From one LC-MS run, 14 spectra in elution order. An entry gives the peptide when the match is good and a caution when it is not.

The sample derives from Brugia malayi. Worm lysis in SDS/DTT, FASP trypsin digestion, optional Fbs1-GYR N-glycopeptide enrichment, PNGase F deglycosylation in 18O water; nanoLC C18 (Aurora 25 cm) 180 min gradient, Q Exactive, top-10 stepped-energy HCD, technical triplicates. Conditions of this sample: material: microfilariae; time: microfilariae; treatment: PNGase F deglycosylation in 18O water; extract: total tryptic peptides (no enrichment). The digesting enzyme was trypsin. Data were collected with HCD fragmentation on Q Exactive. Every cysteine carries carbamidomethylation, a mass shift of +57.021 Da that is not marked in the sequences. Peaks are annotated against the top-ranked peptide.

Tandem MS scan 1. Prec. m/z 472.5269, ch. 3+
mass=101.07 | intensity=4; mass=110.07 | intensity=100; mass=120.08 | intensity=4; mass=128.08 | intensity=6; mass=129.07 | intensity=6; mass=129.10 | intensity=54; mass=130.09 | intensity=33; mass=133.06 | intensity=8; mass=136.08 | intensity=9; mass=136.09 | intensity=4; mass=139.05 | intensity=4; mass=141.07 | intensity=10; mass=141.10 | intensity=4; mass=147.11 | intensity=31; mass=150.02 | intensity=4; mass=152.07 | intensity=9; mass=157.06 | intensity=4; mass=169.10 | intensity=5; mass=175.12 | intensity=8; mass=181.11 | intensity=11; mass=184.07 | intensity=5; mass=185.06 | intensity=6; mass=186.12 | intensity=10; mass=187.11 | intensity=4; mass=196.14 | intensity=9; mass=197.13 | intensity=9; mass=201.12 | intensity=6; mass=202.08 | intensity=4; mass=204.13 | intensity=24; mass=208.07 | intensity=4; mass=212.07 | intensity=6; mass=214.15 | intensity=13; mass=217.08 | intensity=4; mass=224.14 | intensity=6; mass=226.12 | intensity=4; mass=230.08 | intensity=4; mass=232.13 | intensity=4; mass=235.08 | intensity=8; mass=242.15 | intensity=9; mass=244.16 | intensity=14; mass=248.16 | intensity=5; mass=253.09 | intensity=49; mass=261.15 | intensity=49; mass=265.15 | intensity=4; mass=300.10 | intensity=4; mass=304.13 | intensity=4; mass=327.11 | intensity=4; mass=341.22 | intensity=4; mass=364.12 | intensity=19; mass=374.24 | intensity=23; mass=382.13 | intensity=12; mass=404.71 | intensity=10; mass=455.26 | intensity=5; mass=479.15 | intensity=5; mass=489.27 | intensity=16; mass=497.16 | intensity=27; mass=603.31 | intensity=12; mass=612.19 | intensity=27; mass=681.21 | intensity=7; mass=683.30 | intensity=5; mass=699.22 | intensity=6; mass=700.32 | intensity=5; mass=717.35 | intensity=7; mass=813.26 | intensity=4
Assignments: none made
Interpretation: unassigned

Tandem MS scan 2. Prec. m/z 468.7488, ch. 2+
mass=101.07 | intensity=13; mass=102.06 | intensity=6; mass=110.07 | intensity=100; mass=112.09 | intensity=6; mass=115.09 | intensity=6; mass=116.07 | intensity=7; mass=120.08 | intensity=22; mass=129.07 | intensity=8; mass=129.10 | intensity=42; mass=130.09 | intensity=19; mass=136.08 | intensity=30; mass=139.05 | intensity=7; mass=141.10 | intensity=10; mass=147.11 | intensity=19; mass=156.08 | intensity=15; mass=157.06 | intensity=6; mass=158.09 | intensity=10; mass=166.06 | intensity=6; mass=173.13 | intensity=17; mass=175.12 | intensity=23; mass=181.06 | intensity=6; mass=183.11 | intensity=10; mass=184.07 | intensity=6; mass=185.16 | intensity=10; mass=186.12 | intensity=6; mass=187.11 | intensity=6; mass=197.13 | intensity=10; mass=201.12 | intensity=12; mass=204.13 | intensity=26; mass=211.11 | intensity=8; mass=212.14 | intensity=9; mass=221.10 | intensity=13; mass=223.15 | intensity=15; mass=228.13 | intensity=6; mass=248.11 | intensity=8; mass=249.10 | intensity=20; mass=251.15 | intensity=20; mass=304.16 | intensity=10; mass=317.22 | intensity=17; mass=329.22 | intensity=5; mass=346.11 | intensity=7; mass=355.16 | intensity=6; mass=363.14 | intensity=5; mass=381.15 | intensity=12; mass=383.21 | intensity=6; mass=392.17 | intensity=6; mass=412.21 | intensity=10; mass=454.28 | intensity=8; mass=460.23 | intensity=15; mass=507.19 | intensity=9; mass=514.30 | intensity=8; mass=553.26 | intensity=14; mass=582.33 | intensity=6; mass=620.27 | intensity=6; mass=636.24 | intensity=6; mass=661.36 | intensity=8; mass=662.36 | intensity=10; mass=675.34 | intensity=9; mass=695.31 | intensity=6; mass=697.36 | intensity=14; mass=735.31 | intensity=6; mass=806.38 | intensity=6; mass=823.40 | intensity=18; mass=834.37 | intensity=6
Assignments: none made
Interpretation: no reliable match

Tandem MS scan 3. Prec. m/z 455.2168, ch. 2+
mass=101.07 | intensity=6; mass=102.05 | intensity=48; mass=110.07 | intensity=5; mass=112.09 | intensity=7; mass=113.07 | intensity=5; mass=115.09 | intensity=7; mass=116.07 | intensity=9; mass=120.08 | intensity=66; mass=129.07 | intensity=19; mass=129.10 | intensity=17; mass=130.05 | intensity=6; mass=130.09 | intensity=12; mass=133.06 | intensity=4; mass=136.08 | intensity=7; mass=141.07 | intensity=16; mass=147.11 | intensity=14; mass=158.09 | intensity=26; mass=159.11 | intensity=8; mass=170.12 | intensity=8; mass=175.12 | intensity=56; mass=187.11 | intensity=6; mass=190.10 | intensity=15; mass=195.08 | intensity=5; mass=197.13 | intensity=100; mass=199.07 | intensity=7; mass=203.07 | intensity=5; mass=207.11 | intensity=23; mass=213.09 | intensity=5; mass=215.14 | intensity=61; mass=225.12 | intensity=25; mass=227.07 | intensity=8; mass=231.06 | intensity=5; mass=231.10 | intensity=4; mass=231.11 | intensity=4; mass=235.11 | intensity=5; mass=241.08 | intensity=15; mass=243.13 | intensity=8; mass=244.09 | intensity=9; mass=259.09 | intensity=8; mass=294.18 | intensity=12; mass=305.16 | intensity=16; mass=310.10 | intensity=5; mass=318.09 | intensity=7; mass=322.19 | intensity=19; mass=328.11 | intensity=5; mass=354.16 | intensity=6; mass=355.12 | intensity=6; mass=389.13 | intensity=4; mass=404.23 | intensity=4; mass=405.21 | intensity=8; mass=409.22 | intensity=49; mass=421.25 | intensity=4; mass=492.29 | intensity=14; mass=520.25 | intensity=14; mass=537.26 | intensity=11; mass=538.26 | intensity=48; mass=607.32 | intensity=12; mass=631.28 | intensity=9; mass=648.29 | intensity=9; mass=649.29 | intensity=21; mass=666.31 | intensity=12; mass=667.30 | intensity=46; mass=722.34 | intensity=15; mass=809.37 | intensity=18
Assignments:
a1 102.05
imm. R-NH3 112.09
imm. F 120.08
y1-NH3 158.09
y1 175.12
int SF-CO 207.11
a2 215.14
b2-H2O 225.12
int EE-CO 231.10
int SF 235.11
int EE-H2O 241.08
b2 243.13
int EE 259.09
y2-NH3 305.16
y2 322.19
b3-H2O 354.16
y3 409.22
y4-H2O 520.25
y4 538.26
y5-H2O 649.29
y5 667.30
Interpretation: ELEESFR (90%)

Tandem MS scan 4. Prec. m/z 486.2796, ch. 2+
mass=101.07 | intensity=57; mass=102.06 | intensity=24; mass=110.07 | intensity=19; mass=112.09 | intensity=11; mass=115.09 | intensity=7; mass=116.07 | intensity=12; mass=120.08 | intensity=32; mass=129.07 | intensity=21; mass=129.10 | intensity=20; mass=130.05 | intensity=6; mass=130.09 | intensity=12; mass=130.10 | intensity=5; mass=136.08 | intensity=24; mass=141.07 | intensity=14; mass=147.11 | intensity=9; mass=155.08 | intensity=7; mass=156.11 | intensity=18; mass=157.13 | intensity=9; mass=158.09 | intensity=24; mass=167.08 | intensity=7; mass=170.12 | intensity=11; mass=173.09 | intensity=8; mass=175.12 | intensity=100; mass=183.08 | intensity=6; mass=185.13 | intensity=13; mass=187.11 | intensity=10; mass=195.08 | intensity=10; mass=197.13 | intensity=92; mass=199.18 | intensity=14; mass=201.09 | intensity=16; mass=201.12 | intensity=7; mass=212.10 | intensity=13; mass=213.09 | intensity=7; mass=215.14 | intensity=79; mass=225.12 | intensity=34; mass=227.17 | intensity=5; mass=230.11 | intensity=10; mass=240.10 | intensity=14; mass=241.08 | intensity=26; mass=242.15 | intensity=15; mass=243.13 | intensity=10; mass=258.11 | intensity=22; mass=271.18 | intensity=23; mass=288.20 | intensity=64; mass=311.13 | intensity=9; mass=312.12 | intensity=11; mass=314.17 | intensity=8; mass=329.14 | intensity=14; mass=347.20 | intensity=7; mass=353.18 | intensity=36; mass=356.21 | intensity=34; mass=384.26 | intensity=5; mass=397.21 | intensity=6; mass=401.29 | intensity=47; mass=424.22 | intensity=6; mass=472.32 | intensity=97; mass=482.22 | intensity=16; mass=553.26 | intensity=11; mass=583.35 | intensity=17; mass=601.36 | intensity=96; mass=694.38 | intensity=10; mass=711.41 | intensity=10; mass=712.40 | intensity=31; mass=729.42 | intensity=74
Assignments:
imm. Q 101.07
a1 102.06
imm. R-NH3 112.09
int AL-CO 157.13
y1-NH3 158.09
int EA-CO 173.09
y1 175.12
int EA-H2O 183.08
int AL 185.13
int LL-CO 199.18
int EA 201.09
a2 215.14
b2-H2O 225.12
int LL 227.17
int QE-CO 230.11
int QE-H2O 240.10
int LQ 242.15
b2 243.13
int QE 258.11
y2-NH3 271.18
y2 288.20
int QEA-H2O 311.13
int EAL 314.17
int QEA 329.14
b3-H2O 353.18
y6-H2O²⁺ 356.21
y3-NH3 384.26
y3 401.29
y4 472.32
b4-H2O 482.22
b5-H2O 553.26
y5-H2O 583.35
y5 601.36
y6-H2O 711.41
y6-NH3 712.40
y6 729.42
Interpretation: ELQEALLR (98%)

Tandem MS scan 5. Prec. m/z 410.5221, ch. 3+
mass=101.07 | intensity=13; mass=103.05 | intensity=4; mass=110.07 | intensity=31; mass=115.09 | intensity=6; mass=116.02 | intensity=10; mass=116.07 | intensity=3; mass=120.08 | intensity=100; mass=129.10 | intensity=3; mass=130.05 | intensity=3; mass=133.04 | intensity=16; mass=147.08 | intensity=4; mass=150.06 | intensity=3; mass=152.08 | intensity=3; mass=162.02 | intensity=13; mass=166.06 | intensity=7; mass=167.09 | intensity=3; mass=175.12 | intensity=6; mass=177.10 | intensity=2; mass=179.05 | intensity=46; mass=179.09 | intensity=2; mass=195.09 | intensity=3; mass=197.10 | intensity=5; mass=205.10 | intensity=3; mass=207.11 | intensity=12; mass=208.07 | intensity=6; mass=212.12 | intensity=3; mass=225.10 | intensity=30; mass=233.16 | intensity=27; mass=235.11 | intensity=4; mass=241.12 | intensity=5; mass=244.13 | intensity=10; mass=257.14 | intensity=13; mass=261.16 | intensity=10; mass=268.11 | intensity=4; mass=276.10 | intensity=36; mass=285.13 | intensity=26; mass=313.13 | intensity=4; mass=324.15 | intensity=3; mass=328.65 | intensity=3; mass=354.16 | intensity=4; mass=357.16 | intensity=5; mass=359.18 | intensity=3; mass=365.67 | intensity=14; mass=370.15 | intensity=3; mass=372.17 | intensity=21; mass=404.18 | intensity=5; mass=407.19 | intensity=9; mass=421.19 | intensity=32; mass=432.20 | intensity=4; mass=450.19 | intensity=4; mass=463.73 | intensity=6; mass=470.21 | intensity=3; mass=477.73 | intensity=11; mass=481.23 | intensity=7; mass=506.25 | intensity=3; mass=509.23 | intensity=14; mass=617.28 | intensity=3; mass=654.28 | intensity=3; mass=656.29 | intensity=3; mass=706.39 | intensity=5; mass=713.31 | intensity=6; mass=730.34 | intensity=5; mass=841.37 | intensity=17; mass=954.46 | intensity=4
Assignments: none made
Interpretation: no confident match

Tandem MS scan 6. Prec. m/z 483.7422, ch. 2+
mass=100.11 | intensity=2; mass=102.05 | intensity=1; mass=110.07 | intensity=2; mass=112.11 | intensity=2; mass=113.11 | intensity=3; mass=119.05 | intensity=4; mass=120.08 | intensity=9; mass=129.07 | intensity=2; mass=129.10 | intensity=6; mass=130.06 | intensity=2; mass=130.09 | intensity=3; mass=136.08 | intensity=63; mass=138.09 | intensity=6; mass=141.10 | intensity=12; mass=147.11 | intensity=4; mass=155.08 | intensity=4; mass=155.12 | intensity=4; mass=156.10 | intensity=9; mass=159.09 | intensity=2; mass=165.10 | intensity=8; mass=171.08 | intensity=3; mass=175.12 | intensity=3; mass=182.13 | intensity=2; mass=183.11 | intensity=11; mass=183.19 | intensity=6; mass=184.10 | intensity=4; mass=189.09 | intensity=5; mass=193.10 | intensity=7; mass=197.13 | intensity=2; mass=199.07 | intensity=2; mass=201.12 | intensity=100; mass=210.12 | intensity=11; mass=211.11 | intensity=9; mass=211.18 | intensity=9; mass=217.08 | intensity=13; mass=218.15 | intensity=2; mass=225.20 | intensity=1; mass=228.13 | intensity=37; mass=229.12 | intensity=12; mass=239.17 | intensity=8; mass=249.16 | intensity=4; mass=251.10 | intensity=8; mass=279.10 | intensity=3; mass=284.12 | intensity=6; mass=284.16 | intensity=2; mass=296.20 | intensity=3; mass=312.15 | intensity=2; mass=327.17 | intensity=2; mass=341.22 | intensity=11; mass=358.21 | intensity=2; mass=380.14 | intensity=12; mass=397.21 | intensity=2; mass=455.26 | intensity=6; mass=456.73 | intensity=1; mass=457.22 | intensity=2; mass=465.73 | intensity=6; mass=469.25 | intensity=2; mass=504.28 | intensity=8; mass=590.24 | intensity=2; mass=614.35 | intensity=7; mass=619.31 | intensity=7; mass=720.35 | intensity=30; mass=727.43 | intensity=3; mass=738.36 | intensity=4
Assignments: none made
Interpretation: no peptide assigned

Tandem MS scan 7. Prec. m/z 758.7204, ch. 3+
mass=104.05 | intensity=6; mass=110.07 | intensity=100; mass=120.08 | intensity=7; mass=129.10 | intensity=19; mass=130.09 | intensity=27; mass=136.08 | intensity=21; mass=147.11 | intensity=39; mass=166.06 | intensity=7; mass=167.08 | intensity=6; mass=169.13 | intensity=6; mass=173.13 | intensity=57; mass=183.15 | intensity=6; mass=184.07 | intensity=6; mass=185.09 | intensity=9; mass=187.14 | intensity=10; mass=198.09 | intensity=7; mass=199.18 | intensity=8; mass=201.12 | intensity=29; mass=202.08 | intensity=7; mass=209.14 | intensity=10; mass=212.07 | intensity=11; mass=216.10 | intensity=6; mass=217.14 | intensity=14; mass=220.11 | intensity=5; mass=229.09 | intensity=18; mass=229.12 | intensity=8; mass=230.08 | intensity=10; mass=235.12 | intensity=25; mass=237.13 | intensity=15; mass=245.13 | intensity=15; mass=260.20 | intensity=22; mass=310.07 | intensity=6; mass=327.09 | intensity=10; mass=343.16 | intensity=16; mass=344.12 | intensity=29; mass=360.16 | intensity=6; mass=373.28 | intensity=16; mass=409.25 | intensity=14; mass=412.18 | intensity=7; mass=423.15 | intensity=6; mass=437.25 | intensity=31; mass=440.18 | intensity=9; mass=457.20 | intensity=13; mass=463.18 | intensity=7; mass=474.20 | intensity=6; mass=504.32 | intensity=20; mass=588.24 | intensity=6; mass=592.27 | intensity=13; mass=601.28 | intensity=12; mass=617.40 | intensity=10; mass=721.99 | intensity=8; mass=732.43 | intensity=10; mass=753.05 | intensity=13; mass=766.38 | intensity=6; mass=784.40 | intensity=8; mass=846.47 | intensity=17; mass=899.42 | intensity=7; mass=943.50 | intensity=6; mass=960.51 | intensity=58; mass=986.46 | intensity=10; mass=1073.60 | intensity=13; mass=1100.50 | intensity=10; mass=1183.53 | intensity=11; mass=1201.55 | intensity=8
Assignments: none made
Interpretation: no reliable match

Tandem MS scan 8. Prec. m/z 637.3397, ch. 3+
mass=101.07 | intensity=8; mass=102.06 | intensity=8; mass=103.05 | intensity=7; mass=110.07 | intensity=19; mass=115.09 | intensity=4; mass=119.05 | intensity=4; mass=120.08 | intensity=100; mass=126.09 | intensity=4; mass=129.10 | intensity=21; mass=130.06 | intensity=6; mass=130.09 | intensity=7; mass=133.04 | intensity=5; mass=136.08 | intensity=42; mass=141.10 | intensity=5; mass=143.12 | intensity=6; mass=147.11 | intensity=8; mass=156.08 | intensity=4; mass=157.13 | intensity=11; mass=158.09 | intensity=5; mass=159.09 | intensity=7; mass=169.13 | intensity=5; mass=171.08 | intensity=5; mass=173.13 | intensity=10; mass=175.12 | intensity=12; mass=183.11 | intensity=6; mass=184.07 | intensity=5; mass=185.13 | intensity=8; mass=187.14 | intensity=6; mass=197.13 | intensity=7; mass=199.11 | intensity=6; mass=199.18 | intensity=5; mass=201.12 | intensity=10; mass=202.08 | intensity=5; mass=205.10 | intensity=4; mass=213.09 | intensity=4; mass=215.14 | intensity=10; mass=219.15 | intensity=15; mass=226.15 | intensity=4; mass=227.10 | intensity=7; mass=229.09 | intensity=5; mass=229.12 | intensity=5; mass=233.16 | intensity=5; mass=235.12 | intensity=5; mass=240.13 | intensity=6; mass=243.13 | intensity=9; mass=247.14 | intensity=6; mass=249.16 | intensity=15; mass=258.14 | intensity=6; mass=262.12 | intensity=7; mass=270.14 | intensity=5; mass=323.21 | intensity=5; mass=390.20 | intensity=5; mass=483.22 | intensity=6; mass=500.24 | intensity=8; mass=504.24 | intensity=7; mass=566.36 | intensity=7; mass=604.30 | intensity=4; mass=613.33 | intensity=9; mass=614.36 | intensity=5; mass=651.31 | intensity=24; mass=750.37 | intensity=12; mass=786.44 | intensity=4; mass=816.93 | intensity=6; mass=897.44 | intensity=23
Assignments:
imm. E 102.06
imm. F 120.08
y1-H2O 129.10
y1-NH3 130.09
y1 147.11
a2 157.13
b2 185.13
y2-H2O 258.14
y3 390.20
b5-NH3 483.22
b5 500.24
y4 504.24
b6 613.33
y5 651.31
y6 750.37
y7 897.44
Interpretation: LASNNLISTVFVFNNEK (99%)

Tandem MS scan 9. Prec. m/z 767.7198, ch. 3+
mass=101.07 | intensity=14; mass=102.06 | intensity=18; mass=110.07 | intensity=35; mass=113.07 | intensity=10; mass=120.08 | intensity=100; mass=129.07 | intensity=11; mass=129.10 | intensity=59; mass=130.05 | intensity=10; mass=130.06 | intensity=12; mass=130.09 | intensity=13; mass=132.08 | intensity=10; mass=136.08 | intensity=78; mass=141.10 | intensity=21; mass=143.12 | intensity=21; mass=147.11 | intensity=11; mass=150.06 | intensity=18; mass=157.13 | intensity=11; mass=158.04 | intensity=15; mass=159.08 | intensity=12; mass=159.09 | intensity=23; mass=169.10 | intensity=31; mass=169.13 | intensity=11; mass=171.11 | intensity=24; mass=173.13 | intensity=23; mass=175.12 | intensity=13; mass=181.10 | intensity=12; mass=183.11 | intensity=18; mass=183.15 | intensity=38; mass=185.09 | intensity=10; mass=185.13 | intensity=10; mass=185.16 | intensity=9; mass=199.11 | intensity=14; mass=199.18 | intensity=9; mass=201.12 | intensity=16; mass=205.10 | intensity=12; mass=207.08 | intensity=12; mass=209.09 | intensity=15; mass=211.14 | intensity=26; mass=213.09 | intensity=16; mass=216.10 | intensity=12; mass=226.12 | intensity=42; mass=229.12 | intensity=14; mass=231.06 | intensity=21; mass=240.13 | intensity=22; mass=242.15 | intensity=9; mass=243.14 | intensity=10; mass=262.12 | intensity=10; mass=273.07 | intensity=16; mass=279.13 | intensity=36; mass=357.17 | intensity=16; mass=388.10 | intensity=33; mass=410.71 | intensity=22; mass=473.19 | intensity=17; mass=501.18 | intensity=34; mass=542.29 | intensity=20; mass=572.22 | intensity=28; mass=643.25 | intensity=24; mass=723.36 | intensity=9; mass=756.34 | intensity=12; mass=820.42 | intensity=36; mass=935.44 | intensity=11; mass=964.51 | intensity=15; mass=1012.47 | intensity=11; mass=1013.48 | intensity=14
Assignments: none made
Interpretation: unidentified

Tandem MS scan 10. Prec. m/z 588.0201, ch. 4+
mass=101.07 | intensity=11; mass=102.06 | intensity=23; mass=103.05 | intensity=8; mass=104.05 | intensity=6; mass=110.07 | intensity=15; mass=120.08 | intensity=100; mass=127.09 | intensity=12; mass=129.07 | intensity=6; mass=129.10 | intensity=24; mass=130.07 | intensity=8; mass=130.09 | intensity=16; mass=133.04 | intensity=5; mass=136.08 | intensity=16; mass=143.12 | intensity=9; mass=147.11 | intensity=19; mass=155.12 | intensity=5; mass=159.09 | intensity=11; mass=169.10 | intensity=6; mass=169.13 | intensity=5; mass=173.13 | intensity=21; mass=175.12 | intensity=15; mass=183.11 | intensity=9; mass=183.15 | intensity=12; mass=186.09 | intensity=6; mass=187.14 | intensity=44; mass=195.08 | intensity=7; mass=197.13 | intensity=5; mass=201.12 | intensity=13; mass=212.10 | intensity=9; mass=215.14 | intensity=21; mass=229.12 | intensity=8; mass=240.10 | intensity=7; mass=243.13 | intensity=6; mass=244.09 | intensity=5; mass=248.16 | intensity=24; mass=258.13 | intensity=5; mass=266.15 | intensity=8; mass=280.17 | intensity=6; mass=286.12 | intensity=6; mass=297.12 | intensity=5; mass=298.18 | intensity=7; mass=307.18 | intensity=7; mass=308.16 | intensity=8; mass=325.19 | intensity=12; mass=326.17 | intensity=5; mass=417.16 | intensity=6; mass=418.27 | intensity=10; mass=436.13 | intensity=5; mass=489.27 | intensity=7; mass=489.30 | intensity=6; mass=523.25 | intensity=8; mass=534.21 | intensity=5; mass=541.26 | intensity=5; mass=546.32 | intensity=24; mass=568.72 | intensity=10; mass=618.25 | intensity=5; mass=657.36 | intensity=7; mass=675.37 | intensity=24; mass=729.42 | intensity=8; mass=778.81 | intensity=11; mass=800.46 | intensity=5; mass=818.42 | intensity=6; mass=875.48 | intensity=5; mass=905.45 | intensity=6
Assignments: none made
Interpretation: no peptide assigned

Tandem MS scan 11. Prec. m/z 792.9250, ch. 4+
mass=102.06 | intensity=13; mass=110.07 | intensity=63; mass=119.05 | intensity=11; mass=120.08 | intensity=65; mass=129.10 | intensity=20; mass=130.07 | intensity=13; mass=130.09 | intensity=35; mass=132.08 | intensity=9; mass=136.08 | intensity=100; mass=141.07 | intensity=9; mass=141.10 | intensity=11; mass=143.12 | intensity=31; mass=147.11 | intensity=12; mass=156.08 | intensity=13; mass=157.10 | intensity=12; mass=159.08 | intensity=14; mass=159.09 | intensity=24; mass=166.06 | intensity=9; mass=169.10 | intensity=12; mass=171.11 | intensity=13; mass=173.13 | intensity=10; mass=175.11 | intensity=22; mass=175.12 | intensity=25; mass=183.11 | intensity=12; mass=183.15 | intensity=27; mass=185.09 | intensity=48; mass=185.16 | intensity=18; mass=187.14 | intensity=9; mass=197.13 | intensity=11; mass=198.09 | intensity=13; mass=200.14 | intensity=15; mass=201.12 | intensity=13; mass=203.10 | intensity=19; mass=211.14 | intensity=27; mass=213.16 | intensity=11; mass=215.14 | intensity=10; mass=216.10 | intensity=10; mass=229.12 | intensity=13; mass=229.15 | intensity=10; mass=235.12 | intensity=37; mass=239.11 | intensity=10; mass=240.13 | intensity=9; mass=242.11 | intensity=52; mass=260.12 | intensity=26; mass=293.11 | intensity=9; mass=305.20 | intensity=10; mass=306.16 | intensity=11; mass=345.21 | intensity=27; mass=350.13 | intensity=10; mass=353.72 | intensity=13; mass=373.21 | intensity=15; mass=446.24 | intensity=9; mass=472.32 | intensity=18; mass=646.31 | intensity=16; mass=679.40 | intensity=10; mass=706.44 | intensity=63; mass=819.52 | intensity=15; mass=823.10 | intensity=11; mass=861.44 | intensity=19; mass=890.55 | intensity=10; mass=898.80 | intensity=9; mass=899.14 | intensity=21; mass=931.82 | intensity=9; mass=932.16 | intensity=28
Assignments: none made
Interpretation: unassigned

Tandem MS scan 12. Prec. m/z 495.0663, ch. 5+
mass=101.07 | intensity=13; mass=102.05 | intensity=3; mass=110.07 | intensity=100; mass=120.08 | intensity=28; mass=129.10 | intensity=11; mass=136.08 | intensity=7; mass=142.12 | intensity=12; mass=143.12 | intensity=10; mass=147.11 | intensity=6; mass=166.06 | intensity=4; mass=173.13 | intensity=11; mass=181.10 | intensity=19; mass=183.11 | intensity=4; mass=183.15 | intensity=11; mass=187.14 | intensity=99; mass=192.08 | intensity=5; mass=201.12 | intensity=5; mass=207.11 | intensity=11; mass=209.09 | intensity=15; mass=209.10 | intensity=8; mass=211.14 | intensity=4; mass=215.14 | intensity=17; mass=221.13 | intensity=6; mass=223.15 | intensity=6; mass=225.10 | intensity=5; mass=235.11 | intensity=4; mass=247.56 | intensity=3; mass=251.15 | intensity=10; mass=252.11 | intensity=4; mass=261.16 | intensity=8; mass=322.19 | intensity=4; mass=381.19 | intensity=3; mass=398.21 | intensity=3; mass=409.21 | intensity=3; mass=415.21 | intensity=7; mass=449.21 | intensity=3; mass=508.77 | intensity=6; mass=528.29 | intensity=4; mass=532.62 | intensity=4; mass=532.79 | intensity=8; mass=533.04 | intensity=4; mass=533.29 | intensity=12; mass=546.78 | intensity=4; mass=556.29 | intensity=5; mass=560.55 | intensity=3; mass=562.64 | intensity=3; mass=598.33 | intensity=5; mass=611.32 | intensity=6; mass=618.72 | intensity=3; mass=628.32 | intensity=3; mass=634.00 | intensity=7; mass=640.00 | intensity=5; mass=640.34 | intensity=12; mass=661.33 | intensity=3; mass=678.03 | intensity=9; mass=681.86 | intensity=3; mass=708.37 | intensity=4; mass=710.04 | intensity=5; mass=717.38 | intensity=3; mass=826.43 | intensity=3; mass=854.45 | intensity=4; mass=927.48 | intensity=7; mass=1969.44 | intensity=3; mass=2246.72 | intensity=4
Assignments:
imm. E 102.05
imm. H 110.07
imm. F 120.08
y1-H2O 129.10
y1 147.11
int LS-CO 173.13
int LS-H2O 183.11
int PL-CO 183.15
a2 187.14
int LS 201.12
int SF-CO 207.11
int AH 209.10
int PL 211.14
b2 215.14
int HL-CO 223.15
int SH 225.10
int SF 235.11
int HL 251.15
int HN 252.11
y2 261.16
int AHL 322.19
y3-NH3 381.19
y3 398.21
y5 598.33
y17³⁺ 640.00
y17³⁺ isotope 640.34
y12²⁺ 681.86
y19³⁺ 710.04
y7 826.43
y8 927.48
Interpretation: TIEPLSFAHLANLHTLDLSHNK (99%)

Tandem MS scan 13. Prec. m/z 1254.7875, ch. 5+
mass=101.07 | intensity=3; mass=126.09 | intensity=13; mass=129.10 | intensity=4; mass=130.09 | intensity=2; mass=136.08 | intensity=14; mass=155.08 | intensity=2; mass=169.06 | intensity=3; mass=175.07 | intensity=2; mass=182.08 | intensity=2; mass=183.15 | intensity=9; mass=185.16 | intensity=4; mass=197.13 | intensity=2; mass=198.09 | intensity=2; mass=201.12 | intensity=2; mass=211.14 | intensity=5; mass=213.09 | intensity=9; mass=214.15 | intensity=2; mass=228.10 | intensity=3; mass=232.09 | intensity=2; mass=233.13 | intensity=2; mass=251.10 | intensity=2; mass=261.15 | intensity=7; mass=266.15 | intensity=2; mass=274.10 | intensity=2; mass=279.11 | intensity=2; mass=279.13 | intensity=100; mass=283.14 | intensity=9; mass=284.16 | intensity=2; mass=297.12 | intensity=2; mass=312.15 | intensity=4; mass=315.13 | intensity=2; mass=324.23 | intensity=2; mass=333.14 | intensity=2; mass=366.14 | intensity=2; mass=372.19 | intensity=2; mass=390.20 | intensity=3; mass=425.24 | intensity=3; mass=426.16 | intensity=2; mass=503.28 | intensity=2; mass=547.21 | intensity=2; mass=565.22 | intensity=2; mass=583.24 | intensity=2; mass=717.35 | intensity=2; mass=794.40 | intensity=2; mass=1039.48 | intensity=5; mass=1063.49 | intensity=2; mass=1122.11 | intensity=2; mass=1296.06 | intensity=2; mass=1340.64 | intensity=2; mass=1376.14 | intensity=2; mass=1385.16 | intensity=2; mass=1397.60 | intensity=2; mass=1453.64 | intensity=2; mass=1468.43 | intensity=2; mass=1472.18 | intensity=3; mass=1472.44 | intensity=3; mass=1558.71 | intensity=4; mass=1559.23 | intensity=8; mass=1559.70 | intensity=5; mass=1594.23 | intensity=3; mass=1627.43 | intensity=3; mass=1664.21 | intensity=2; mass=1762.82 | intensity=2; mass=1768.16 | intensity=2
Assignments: none made
Interpretation: unknown

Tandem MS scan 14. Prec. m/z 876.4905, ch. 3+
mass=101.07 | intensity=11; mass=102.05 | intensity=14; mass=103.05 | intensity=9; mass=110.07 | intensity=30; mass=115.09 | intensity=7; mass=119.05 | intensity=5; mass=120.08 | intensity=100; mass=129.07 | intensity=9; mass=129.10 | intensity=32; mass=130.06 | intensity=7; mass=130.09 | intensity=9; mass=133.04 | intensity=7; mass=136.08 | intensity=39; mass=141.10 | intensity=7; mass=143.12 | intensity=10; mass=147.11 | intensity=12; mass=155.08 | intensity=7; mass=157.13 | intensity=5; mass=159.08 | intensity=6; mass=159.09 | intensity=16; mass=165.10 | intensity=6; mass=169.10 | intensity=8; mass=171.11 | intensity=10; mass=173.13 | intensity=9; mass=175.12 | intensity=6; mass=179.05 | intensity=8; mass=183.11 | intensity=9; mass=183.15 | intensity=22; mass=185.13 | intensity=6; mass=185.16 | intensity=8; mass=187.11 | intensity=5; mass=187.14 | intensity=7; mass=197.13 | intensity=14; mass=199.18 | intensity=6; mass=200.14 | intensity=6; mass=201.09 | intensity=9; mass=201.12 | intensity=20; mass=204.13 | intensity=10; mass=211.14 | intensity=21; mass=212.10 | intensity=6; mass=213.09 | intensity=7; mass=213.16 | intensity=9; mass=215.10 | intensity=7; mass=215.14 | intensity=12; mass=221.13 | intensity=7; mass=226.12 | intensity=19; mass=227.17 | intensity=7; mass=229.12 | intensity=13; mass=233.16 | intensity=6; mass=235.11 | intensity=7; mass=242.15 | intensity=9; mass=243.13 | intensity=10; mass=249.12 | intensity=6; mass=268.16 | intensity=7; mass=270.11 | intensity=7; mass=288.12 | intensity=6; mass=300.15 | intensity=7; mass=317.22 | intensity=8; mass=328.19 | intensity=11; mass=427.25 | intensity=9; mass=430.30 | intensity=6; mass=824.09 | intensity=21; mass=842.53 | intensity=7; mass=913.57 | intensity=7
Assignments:
imm. E 102.05
imm. F 120.08
y1-H2O 129.10
y1-NH3 130.09
y1 147.11
a2 187.11
y2 204.13
b2 215.10
int AVA 242.15
int GLE 300.15
y3 317.22
b3 328.19
b4 427.25
y4 430.30
y8 842.53
y9 913.57
Interpretation: VDIVLDNSGLELFADLAVAELLIGK (90%)